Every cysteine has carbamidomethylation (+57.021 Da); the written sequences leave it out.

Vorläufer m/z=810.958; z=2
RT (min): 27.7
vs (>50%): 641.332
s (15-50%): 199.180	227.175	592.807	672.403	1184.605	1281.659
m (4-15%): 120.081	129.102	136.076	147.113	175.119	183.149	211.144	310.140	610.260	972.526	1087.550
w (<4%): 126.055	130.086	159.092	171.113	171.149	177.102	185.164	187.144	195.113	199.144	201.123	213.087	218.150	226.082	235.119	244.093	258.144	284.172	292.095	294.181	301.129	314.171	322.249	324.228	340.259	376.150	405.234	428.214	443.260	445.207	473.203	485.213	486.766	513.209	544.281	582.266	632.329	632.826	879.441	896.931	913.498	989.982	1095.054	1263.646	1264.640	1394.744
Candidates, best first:
1. LIIPPDYHPTLSVR (confidence 0.99)
Modified residues: none
Share of listed intensity explained: 83%
Bonds covered: 8 of 13
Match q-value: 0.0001
From protein: Aspartate--ammonia ligase (asnA, A3DBI1)
Position in protein: 8-21
Matched peaks:
- 136.076: imm Y
- 175.119: y1
- 183.149: int. IP-CO
- 195.113: int. PP
- 199.180: a2
- 201.123: int. LS
- 211.144: int. IP
- 213.087: int. PD
- 227.175: b2
- 235.119: int. HP
- 301.129: int. YH
- 310.140: int. PPD
- 322.249: b3-H2O
- 324.228: int. IIP
- 340.259: b3
- 376.150: int. PDY
- 405.234: y7 2+
- 473.203: int. PPDY
- 486.766: y8 2+
- 513.209: int. PDYH
- 544.281: y9 2+
- 592.807: y10 2+
- 610.260: int. PPDYH
- 632.329: y11-H2O 2+
- 632.826: y11-H2O 2+ isotope
- 641.332: y11 2+
- 672.403: y6
- 972.526: y8
- 1087.550: y9
- 1184.605: y10
- 1263.646: y11-H2O
- 1264.640: y11-NH3
- 1281.659: y11
- 1394.744: y12

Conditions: The sample: organism: SEM1b microbial consortium (Ruminiclostridium thermocellum, Coprothermobacter proteolyticus, Methanothermobacter thermautotrophicus and others); material: cells from culture; medium: spruce cellulose medium; time: 13 h. The proteins underwent trypsin digestion. Fragment spectra were generated by HCD and measured on Q Exactive.